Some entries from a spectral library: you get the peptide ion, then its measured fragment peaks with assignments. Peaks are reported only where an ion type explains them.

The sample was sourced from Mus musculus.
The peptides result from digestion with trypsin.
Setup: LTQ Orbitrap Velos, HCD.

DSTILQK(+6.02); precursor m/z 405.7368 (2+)
135.122 [66] "y1-H2O"
136.107 [43] "y1-NH3"
153.133 [73] "y1"
175.072 [86] "a2"
203.066 [22] "b2"
263.182 [45] "y2-H2O"
264.165 [61] "y2-NH3"
281.191 [37] "y2"
286.104 [40] "b3-H2O"
394.276 [100] "y3"
507.358 [56] "y4"
608.406 [42] "y5"
ID confidence: near certain